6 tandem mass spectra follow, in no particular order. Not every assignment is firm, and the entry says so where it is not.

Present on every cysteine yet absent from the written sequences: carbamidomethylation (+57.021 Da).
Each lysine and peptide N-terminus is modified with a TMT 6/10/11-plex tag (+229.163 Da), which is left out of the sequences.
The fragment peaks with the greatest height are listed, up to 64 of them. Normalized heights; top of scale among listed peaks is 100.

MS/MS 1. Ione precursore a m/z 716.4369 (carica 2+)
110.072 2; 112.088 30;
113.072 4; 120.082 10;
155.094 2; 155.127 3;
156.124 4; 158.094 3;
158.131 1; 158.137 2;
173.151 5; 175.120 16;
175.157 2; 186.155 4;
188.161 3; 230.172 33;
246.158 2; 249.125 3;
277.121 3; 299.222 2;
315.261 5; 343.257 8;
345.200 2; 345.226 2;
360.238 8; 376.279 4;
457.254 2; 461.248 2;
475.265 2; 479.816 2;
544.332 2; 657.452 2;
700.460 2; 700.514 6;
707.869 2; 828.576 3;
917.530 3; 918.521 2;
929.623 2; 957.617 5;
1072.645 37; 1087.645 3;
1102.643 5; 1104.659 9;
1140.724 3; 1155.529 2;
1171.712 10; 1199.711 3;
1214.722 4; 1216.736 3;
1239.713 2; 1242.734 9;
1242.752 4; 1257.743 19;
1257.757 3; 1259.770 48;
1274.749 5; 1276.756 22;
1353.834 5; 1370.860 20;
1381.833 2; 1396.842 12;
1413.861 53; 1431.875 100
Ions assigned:
175.12 y1
246.16 y2
345.23 y3
343.26 b1
1087.65 b8
544.33 b8^2
1257.76 b10
158.09 y1-NH3
315.26 a1
1431.88 prec
112.09 immonium R-NH3
120.08 immonium F
230.17 cleaved tag
Ranked matches:
1. LGRFVDGIVAR (55%)
2. other (45%)

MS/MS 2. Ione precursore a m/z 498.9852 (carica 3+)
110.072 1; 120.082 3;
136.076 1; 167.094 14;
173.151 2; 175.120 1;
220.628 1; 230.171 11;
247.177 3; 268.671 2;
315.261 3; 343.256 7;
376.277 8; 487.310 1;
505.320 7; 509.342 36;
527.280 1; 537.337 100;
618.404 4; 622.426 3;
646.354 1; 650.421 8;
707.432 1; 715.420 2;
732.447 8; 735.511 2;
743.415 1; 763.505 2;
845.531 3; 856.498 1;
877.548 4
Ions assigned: no assignments
Ranked matches: unknown

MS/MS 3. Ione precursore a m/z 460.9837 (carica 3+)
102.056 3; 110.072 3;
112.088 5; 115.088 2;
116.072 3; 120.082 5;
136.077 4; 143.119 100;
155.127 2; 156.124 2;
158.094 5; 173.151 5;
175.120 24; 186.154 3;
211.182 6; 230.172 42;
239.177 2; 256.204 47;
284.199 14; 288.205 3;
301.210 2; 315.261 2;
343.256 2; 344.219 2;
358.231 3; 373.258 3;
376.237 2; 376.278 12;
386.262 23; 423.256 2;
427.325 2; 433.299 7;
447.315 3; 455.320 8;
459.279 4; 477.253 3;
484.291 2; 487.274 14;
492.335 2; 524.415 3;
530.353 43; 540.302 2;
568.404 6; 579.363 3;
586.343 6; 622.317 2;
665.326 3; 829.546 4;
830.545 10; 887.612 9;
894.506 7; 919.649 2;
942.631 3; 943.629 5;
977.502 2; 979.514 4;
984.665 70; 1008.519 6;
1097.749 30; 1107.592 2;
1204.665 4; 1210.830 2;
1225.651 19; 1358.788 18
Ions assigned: no assignments
Ranked matches: unknown

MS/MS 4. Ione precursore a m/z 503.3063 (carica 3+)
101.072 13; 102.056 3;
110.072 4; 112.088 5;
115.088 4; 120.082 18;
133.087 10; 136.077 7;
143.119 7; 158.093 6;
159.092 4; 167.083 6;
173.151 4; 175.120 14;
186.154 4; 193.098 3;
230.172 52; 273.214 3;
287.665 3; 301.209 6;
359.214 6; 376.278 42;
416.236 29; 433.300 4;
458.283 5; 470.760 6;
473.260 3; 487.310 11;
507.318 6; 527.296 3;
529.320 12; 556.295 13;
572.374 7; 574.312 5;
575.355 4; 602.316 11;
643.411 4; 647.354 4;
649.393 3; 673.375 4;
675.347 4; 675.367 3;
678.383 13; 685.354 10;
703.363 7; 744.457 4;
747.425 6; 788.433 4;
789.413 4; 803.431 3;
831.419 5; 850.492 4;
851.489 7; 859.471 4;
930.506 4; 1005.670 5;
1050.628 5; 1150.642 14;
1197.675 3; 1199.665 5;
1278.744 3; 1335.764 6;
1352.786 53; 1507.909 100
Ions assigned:
376.28 y1
1050.63 y8
575.36 y9^2
359.21 b1
458.28 b2
529.32 b3
747.43 b5
572.37 y3-NH3
643.41 y4-NH3
744.46 y5-NH3
1507.91 prec
102.06 immonium E
112.09 immonium R-NH3
120.08 immonium F
230.17 cleaved tag
Ranked matches:
1. EVAFATAGRK (70%)
2. other (30%)

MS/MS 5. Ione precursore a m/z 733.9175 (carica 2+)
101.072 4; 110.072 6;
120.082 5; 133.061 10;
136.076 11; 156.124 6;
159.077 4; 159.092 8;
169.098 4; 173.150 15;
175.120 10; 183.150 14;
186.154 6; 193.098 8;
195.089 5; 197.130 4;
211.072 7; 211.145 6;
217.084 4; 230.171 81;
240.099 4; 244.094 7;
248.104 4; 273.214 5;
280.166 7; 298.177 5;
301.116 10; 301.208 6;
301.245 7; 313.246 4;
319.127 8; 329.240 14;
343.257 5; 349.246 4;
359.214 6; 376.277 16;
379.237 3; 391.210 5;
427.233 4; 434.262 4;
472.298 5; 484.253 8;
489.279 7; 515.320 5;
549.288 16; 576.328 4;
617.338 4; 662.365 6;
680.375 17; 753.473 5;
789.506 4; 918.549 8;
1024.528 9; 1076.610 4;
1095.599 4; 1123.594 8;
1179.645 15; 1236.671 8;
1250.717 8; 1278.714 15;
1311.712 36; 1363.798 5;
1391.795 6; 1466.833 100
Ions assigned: no assignments
Ranked matches: no confident match

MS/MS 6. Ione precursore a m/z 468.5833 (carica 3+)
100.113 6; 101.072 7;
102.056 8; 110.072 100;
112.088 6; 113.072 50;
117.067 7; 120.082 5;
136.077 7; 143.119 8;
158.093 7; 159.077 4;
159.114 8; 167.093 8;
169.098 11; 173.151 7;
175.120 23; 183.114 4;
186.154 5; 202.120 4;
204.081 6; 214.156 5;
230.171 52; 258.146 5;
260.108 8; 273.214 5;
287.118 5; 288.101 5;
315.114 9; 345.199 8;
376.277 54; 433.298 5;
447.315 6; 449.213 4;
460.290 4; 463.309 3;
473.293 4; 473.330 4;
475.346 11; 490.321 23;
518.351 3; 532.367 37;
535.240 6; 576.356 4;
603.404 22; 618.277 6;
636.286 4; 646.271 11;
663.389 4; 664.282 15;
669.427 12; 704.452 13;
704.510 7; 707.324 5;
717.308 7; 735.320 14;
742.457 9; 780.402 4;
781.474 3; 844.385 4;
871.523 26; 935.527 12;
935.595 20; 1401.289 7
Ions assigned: no assignments
Ranked matches: unassigned

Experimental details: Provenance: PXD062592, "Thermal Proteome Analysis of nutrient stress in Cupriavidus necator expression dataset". Organism(s): Cupriavidus necator H16. Enzyme: trypsin. Recorded on Q Exactive. Charge deconvolution was applied to those fragments whose charge was readable.